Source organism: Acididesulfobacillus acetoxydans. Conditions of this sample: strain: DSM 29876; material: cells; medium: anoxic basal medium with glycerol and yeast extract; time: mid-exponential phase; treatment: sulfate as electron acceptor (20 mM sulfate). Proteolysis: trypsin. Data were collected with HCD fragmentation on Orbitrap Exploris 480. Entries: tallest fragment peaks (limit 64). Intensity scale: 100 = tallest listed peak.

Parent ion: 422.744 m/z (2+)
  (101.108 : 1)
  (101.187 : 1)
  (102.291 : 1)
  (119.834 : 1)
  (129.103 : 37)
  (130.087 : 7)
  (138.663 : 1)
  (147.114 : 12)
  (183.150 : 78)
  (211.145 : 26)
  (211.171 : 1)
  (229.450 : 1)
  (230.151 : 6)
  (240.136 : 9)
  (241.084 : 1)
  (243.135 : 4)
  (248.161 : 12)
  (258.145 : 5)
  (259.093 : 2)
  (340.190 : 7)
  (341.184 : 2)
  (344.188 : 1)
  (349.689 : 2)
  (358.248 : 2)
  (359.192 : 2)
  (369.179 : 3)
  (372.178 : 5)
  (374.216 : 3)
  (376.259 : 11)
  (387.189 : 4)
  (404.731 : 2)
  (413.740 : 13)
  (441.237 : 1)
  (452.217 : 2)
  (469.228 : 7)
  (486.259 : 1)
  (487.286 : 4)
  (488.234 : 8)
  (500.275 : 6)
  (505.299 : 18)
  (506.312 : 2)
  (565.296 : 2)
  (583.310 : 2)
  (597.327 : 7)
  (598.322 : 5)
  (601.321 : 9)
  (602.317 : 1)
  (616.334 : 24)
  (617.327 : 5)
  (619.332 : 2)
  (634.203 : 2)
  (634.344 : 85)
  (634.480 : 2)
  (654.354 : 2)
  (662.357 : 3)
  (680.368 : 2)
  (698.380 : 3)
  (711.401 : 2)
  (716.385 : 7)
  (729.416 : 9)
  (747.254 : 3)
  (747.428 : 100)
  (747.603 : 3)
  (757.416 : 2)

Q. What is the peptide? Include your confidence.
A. PLEEKTK, 0.99

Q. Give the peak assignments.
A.
101.108,immonium K
129.103,y(1)-H2O
130.087,y(1)-NH3
147.114,y(1)
183.150,a(2)
211.145,b(2)
230.151,y(2)-H2O
240.136,int. EK-H2O
241.084,int. EE-H2O
243.135,int. LE
248.161,y(2)
258.145,int. EK
259.093,int. EE
340.190,b(3)
341.184,int. EKT-H2O
349.689,b(6)++
358.248,y(3)-H2O
359.192,int. EKT
369.179,int. EEK-H2O
372.178,int. LEE
374.216,y(6)++
376.259,y(3)
387.189,int. EEK
413.740,prec-H2O++
441.237,a(4)
469.228,b(4)
487.286,y(4)-H2O
488.234,int. EEKT
500.275,int. LEEK
505.299,y(4)
597.327,b(5)
616.334,y(5)-H2O
634.344,y(5)
680.368,b(6)-H2O
698.380,b(6)
729.416,y(6)-H2O
747.428,y(6)

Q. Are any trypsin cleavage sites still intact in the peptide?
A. Total missed: 1 (after K5).

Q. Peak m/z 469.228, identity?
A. Identity of m/z 469.228: b(4) - the first 4 residues (PLEE), charge 1+.